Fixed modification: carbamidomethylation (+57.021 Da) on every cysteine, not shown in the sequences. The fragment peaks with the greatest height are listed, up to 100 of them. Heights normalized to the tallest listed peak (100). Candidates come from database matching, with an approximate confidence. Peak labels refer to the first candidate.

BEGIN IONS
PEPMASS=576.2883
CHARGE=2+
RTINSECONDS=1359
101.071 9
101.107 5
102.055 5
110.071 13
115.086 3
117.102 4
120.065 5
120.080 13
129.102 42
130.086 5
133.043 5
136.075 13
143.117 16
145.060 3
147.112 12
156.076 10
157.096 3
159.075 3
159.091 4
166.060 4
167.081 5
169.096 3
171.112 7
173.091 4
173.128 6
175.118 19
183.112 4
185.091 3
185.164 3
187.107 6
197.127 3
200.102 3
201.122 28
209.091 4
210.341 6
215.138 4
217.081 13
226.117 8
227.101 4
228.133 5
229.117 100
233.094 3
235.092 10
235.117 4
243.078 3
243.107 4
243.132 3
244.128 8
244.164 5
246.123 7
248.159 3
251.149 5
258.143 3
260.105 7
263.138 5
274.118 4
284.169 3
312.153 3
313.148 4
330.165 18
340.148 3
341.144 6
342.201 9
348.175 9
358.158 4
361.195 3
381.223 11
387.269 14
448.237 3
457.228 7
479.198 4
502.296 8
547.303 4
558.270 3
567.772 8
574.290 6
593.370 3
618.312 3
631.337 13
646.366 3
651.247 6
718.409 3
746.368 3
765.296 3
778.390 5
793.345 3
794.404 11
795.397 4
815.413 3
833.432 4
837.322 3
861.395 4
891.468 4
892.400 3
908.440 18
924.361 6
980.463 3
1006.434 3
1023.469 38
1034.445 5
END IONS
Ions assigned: 101.11 (a1), 102.06 (immonium E), 136.08 (immonium Y), 175.12 (y1), 226.12 (b2-H2O), 227.10 (b2-NH3), 244.13 (b2), 340.15 (internal EDL-H2O), 341.14 (b3-NH3), 358.16 (internal EDL), 387.27 (y3), 457.23 (internal EDLV), 502.30 (y4), 567.77 (parent-NH3^2), 631.34 (y5), 765.30 (b6), 794.40 (y6), 908.44 (y7), 1006.43 (y8-NH3), 1023.47 (y8)
Call: KDNYEDLVR
How sure: 99%
Close rivals: none
Molecular formula: C49H78N14O18
Monoisotopic mass: 1150.5619 Da
Precursor error: +0.2 ppm
Intensity explained: 26%
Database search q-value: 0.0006
From protein: Clathrin heavy chain (LOC116303332, A0A6P8IR16)
Residues whose order the peaks leave open: L7-V8

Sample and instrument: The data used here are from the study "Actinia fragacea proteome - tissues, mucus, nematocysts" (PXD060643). Source organism: Actinia fragacea. The sample: extract: SDT buffer protein extract, trypsin digest. Enzymatic digestion was performed using trypsin. Spectra were acquired on Q Exactive HF.